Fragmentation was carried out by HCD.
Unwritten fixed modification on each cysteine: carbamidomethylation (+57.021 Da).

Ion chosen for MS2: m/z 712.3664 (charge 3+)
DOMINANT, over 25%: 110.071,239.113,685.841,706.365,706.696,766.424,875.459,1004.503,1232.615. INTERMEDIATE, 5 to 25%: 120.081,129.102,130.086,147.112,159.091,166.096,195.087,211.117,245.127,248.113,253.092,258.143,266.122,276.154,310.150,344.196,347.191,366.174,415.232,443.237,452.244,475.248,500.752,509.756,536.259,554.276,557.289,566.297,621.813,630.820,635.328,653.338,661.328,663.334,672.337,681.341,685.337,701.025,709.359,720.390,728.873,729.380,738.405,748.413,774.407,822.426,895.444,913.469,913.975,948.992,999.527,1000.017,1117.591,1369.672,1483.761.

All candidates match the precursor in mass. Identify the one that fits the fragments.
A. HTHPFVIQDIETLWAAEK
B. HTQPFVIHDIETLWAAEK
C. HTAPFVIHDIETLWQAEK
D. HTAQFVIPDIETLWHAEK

Option C: HTAPFVIHDIETLWQAEK. Ion types: b and y; matched: 6 for A, 6 for B, 25 for C and 8 for D.

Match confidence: 99%
Peaks accounted for:
110.071 → imm H
706.696 → parent-NH3+++
239.113 → b2
1232.615 → y10
706.365 → parent-H2O+++
1004.503 → y8
685.841 → y11++ isotope
766.424 → b7
875.459 → y7
685.337 → y11++
653.338 → b6
159.091 → imm W
509.756 → b9++
1117.591 → y9
672.337 → b12-H2O++
500.752 → b9-H2O++
661.328 → y5
748.413 → b7-H2O
913.975 → y15++ isotope
347.191 → y3
1369.672 → y11
948.992 → y16++
253.092 → HD internal
913.469 → y15++
999.527 → y17++
452.244 → b8++
475.248 → y4
344.196 → PFV internal
147.112 → y1
554.276 → b5
729.380 → b13-H2O++ isotope
635.328 → b6-H2O
310.150 → b3
630.820 → b11++
258.143 → y2-H2O
276.154 → y2
621.813 → b11-H2O++
129.102 → y1-H2O
774.407 → y6
728.873 → b13-H2O++
681.341 → b12++
557.289 → b10-H2O++
245.127 → PF internal
366.174 → IHD internal
566.297 → b10++
709.359 → PFVIHD internal
443.237 → b8-H2O++
130.086 → y1-NH3
211.117 → a2
120.081 → imm F
536.259 → b5-H2O
415.232 → APFV internal